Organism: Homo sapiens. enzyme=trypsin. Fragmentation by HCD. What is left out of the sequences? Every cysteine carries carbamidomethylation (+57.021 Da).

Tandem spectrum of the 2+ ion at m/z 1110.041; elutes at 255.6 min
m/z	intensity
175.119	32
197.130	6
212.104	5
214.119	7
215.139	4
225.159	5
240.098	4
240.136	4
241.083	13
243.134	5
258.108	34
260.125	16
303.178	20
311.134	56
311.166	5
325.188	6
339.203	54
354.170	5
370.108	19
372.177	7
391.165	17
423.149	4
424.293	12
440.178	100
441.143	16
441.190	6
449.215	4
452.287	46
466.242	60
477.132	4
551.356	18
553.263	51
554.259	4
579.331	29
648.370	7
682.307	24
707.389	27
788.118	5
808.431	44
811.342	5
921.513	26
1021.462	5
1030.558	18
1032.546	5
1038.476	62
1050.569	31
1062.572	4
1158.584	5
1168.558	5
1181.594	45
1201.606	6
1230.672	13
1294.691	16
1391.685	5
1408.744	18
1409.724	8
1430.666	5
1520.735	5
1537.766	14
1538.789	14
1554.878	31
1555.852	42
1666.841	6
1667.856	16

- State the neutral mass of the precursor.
  Taking the proton mass 1.00728 off the m/z and then multiplying by 2 gives 2218.067 Da.

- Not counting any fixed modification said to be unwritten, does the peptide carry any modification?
  Yes, this peptide carries cyclisation to pyroglutamate on the N-terminus.

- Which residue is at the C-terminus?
  The residue is arginine (R).

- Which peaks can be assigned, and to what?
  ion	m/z
y1 +R	175.119
y2 +Q	303.178
y3 +Y	466.242
y4 +I	579.331
y5 +Q	707.389
y6 +T	808.431
y7 +L	921.513
y8 +E	1050.569
y9 +M	1181.594
y10 +L	1294.691
y11 +N	1408.744
y12 +E	1537.766
y13 +E	1666.841
b3 +[-17.0265]-QAQ	311.134
b4 +E	440.178
b5 +L	553.263
b6 +E	682.307
b7 +E	811.342
b9 +NL	1038.476
y3-NH3	449.215
y8-H2O	1032.546
y11-NH3	1391.685
y12-NH3	1520.735
b4-NH3	423.149
b9-NH3	1021.462
LT-H2O internal	197.130
LT internal	215.139
QE-H2O internal	240.098
EL internal	243.134
QE internal	258.108
ELE-H2O internal	354.170
ELE internal	372.177

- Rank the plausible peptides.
  [-17.0265]-QAQELEENLMELTQIYQR (99%)

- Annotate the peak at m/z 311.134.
  Ion: b3. m/z: 311.134. Corresponds to the first 3 residues (QAQ), charge 1+.

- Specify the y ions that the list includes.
  y1, y2, y3, y4, y5, y6, y7, y8, y9, y10, y11, y12 and y13.

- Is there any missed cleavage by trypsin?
  The peptide contains none.